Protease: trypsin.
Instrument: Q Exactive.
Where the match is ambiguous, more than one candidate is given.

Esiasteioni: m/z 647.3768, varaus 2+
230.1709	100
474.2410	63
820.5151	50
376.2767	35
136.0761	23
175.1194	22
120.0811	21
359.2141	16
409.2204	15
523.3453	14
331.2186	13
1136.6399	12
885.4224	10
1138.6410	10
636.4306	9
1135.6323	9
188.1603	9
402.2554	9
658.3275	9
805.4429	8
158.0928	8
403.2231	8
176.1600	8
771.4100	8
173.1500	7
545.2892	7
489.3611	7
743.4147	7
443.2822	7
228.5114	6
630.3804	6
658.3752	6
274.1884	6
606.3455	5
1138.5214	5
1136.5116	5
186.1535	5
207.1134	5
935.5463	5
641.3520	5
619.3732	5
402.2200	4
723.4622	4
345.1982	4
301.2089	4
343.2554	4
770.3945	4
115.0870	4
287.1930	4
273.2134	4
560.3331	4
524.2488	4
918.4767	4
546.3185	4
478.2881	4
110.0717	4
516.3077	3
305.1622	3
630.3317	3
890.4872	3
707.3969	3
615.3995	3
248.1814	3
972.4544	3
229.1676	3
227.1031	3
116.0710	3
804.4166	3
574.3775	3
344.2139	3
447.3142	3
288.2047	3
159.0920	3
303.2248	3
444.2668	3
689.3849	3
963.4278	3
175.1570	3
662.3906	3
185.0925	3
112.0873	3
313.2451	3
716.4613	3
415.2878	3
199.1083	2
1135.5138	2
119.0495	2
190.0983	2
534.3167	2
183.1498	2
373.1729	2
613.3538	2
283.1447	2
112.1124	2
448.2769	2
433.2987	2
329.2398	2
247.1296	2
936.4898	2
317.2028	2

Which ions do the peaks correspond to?
376.2767 y(1), 523.3453 y(2), 636.4306 y(3), 723.4622 y(4), 820.5151 y(5), 935.5463 y(6), 359.2141 b(1), 474.2410 b(2), 658.3275 b(4), 771.4100 b(5), 918.4767 b(6), 331.2186 a(1), 630.3317 a(4), 743.4147 a(5), 890.4872 a(6), 120.0811 F immonium, 230.1709 intact tag

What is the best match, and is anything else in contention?
[+229.1629]-EDPSLFK[+229.1629]
Match confidence: 99%

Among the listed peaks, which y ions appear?
y1, y2, y3, y4, y5 and y6.

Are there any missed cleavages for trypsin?
It has none.

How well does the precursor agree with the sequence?
The m/z calculates to 647.3764, so the error is +0.7 ppm.